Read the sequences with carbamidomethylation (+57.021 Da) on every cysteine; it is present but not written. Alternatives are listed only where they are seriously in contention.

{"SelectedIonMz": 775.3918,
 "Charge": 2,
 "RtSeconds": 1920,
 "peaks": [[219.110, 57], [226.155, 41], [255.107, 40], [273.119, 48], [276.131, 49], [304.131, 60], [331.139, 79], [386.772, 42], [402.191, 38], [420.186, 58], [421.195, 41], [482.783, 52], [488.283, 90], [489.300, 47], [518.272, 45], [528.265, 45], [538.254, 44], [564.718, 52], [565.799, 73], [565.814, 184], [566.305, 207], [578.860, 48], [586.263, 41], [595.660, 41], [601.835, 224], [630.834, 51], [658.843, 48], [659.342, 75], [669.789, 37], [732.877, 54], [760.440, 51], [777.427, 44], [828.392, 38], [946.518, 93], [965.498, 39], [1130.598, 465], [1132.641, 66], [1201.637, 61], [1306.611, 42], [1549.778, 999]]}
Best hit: SFGGAPSWGSKPFPK
Confidence in the match: 0.90
Alternatives: none close
Modifications: none
Precursor mass error: -2.2 ppm
Explained intensity: 54%
Bond coverage: 6 of 14
Source protein: Pirin-like protein CC_1473 (CC_1473, P58113)
Protein's organism: Caulobacter vibrioides
Precursor neutral mass: 1548.769 Da
Stretches of unproven order: S1-G4, P6-S7, G9-K11, P12-F13, P14-K15
Assigned peaks:
226.155 → y2-18
331.139 → b4-18
420.186 → b5
488.283 → y4
565.799 → y10^2
586.263 → b7-18
760.440 → y7
946.518 → y8
1130.598 → y10
1201.637 → y11
1306.611 → b13
1549.778 → prec

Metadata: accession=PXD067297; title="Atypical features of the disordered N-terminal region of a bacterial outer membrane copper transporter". Sample species: Caulobacter vibrioides NA1000. Digestion of the proteins employed trypsin. Spectra from timsTOF Pro.